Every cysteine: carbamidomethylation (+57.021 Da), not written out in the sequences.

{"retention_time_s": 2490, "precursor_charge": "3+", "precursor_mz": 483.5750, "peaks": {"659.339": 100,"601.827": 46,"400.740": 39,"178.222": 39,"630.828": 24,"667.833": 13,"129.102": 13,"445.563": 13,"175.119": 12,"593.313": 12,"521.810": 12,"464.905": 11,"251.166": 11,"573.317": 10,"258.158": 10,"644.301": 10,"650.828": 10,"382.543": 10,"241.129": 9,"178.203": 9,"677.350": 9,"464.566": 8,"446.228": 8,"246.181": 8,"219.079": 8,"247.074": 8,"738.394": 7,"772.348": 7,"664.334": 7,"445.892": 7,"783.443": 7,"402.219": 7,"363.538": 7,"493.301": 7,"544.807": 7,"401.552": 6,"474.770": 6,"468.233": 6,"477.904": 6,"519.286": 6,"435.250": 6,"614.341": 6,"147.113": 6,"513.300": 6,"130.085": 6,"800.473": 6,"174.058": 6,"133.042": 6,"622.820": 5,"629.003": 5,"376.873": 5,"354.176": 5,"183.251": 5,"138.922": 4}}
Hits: {"MDCK[GG]GLEAVRR": "near certain, 99%"}
Modified residues: a diglycine remnant of ubiquitin on K4; Elemental formula: C57H101N21O19S2; Calculated monoisotopic mass: 1447.7024 Da; Precursor error: +0.5 ppm; Share of listed intensity explained: 47%; Protein match: DNA polymerase delta catalytic subunit (POLD1, P28340); Taxon: Homo sapiens; Observed mass: 1447.703 Da; Order not shown by the fragments: G5-E7, A8-R10
Fragment matches:
133.042,C(cam) immonium
175.119,y1
219.079,a2
247.074,b2
251.166,y4(2+)
400.740,y7(2+)
401.552,y9(3+)
477.904,prec-17(3+)
513.300,y8-17(2+)
521.810,y8(2+)
593.313,y9-17(2+)
601.827,y9(2+)
650.828,y10-17(2+)
659.339,y10(2+)
783.443,y7-17
800.473,y7

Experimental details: Species sampled: Homo sapiens. Recorded for this sample: strain: HEK293T; material: cells; genotype: mysterin RING finger mutant (H4014N) overexpression; extract: K-ε-GG ubiquitin remnant peptide enrichment. Proteins were digested with trypsin. The fragmentation method was HCD, and the measurements were made on Orbitrap Fusion Lumos.